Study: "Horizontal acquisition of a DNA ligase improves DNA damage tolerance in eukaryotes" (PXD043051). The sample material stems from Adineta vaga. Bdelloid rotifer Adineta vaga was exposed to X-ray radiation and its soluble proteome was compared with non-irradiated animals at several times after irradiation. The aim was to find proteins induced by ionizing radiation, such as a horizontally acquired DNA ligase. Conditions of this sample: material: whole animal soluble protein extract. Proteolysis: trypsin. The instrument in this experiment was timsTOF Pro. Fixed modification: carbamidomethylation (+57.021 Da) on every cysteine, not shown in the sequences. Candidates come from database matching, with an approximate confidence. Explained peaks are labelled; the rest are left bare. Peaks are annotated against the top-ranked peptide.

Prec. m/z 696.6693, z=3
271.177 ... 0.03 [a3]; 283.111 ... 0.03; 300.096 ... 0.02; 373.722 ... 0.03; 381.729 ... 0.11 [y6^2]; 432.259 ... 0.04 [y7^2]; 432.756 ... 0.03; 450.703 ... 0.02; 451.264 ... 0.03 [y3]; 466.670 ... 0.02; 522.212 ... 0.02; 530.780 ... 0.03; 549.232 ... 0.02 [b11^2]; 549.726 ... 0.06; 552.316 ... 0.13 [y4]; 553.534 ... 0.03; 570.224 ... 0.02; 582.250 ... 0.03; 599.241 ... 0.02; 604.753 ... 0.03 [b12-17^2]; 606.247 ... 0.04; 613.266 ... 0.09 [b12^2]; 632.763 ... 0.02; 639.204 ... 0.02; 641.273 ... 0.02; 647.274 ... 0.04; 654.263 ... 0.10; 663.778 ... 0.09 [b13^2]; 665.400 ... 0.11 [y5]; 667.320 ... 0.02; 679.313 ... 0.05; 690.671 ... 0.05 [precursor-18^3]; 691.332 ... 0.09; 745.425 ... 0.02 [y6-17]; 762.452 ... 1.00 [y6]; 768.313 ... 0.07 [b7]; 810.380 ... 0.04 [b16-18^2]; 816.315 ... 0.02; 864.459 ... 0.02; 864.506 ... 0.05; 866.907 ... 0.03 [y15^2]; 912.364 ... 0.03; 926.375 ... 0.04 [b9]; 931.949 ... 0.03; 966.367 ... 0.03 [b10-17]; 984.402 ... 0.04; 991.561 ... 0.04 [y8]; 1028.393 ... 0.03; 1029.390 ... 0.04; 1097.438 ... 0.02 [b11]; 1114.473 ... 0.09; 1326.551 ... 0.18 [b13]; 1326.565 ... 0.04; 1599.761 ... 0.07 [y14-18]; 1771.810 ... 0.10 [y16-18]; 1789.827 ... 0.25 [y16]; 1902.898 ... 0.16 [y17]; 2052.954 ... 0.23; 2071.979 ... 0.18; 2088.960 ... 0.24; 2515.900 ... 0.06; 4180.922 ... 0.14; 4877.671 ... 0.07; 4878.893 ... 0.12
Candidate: ANIGDCHASGNQTPLTYIR [99%]
Mods: only the fixed ones
Monoisotopic mass: 2086.9854 Da
Precursor error: +0.3 ppm
Matched intensity: 56%
Bond coverage: 11 of 18
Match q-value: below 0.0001